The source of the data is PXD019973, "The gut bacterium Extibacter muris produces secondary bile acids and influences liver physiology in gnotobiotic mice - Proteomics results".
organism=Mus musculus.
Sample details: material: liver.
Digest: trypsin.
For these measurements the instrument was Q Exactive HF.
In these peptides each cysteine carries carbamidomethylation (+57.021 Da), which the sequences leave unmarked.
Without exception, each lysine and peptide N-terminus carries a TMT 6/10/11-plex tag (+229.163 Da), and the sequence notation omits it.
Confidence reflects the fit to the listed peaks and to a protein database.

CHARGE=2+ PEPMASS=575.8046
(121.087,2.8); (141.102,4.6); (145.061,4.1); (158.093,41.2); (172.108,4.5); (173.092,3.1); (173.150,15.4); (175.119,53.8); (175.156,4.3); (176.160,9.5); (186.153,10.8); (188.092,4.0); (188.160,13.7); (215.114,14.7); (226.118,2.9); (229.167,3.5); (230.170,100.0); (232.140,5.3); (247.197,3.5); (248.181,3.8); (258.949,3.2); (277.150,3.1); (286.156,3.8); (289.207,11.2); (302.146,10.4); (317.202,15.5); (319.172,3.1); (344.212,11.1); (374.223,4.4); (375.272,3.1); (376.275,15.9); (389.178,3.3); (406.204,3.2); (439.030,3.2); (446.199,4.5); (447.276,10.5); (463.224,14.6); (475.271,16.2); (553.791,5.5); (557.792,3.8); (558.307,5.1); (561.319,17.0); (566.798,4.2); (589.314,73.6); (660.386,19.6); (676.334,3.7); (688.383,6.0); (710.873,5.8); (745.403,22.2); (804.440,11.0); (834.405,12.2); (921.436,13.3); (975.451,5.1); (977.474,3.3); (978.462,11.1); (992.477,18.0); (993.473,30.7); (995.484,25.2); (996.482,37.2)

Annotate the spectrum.
175.12 y1
232.14 y2
319.17 y3
406.20 y4
463.22 y5
676.33 y7
834.41 y9
317.20 b1
374.22 b2
475.27 b3
589.31 b4
688.38 b5
745.40 b6
158.09 y1-17
215.11 y2-17
302.15 y3-17
389.18 y4-17
446.20 y5-17
289.21 a1
447.28 a3
561.32 a4
660.39 a5
566.80 p-18(2+)
145.06 internal GS
230.17 tag ion

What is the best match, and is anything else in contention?
SGTNVGSSGR
Match confidence: 99%

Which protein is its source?
Protein transport protein Sec61 subunit beta (Sec61b, Q9CQS8), residues 7 to 16.

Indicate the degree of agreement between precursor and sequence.
m/z (calc) = 575.8043; error = +0.5 ppm.

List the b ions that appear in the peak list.
b1, b2, b3, b4, b5 and b6.